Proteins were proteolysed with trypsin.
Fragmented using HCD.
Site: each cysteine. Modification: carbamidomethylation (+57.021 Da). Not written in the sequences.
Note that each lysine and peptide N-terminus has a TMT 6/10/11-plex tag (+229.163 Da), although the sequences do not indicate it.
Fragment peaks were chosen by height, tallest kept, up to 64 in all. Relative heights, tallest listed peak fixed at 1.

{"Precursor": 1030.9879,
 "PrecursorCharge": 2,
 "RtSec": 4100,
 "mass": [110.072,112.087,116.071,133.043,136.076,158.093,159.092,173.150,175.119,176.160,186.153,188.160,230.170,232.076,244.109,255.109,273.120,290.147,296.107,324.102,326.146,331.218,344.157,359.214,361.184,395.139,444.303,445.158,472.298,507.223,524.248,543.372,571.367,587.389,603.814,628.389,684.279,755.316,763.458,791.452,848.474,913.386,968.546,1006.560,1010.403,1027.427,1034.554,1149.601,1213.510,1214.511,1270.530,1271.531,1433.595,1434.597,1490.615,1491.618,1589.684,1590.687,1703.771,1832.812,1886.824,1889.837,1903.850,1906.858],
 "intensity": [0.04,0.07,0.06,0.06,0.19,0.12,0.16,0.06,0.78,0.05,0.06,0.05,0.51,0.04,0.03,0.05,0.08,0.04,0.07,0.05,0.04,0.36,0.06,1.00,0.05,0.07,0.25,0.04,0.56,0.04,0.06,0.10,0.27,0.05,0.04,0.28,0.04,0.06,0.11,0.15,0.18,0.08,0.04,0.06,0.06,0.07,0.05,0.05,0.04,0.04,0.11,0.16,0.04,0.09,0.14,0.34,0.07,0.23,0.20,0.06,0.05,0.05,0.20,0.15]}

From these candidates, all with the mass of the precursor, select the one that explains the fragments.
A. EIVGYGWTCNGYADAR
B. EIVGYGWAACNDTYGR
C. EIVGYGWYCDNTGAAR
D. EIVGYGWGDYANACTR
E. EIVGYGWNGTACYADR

EIVGYGWNGTACYADR, option E. Matched b and y fragment ions: 16 for A, 15 for B, 15 for C, 15 for D and 20 for E.

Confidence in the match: 99%
Matched peaks: imm(R-NH3) at 112.087; imm(C(cam)) at 133.043; imm(Y) at 136.076; y(1)-NH3 at 158.093; imm(W) at 159.092; y(1) at 175.119; whole tag at 230.170; AC internal at 232.076; GW internal at 244.109; y(2)-NH3 at 273.120; y(2) at 290.147; CY-CO internal at 296.107; CY internal at 324.102; a(1) at 331.218; y(3)-NH3 at 344.157; b(1) at 359.214; y(3) at 361.184; ACY internal at 395.139; a(2) at 444.303; b(2) at 472.298; y(4)-NH3 at 507.223; y(4) at 524.248; a(3) at 543.372; b(3) at 571.367; b(4) at 628.389; y(5) at 684.279; y(6) at 755.316; a(5) at 763.458; b(5) at 791.452; b(6) at 848.474; y(8) at 913.386; a(7) at 1006.560; y(9)-NH3 at 1010.403; y(9) at 1027.427; b(7) at 1034.554; y(10) at 1213.510; y(10) M+1 at 1214.511; y(11) at 1270.530; y(11) M+1 at 1271.531; y(12) at 1433.595; y(13) at 1490.615; y(14) at 1589.684